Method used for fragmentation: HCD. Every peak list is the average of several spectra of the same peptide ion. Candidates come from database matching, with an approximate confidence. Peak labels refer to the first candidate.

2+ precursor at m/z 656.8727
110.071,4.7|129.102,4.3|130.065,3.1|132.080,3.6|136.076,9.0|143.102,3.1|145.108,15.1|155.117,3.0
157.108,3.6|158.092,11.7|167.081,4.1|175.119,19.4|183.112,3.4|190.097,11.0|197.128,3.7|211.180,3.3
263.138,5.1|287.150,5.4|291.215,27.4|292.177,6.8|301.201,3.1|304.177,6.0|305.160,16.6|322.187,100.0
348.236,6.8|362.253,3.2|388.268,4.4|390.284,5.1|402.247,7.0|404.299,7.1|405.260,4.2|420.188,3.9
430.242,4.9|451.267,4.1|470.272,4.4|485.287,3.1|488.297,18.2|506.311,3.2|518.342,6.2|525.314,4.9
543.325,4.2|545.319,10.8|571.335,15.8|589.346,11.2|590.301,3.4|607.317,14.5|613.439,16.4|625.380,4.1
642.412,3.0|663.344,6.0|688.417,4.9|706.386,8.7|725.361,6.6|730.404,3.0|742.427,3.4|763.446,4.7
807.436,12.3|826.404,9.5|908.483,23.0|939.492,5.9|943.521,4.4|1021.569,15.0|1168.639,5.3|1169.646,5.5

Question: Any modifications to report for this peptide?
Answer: Yes. Present: an iTRAQ 4-plex tag on the N-terminus.

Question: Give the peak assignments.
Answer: 145.108 [intact tag] | 157.108 [y1-H2O] | 158.092 [y1-NH3] | 175.119 [y1] | 292.177 [b1] | 304.177 [y2-H2O] | 305.160 [y2-NH3] | 322.187 [y2] | 405.260 [b2] | 420.188 [y3-NH3] | 488.297 [b3-H2O] | 506.311 [b3] | 589.346 [b4-H2O] | 590.301 [y5-NH3] | 607.317 [y5] | 688.417 [b5-H2O] | 706.386 [y6] | 763.446 [b6] | 807.436 [y7] | 908.483 [y8] | 1021.569 [y9]

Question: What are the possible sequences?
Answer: (itraq4)-FITTVGIDFR 99%

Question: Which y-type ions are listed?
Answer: y1, y2, y5, y6, y7, y8 and y9.